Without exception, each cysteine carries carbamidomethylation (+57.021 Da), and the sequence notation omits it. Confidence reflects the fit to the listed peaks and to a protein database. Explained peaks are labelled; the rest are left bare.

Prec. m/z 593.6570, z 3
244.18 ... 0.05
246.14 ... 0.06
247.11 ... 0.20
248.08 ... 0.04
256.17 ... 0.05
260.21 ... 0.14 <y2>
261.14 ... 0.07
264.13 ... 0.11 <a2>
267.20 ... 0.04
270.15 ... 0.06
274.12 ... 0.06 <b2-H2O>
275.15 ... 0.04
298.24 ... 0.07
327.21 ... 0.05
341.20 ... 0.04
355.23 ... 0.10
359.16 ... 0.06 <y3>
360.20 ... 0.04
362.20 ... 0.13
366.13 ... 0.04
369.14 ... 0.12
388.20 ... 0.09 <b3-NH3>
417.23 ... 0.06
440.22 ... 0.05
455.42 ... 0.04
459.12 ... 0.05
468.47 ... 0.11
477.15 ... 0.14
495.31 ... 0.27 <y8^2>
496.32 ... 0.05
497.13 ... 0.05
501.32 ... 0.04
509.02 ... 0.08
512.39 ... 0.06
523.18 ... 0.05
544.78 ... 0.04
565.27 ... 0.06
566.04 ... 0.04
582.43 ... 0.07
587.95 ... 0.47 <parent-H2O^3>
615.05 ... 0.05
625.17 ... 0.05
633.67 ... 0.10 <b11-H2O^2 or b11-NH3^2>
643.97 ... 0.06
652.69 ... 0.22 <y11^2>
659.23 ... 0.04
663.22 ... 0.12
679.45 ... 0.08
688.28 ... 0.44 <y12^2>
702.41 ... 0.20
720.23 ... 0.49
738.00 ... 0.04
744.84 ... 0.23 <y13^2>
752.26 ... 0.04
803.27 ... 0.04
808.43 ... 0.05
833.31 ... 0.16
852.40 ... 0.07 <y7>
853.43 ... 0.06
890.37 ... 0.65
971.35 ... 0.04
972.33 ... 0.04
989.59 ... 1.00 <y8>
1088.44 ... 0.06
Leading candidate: QYLANSLHNIEHVLK
Assignment confidence: 99%
Molecular formula: C80H127N23O23
Monoisotopic mass: 1777.9475 Da
Mass error: +0.9 ppm
Matched intensity: 42%
Bonds covered: 7 of 14
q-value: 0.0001
Protein: SPbeta prophage-derived glycosyltransferase SunS (sunS, O31986)
Organism: Bacillus subtilis
Measured neutral mass: 1777.949 Da
Order taken from the database: Q1-Y2, N5-L7, N9-H12, L14-K15

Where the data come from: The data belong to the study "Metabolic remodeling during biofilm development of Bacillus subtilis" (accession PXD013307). Sampled organism(s): Bacillus subtilis subsp. subtilis NCIB 3610 = ATCC 6051 = DSM 10. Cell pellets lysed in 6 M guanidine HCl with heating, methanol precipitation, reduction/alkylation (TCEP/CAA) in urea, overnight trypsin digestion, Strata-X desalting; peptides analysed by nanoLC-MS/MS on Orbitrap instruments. The sample: strain: NCIB 3610; material: pellicle biofilm cells; time: 32 h. Digestion of the proteins employed trypsin. Peptides were fragmented with HCD. Fragment tolerance: 0.5 m/z.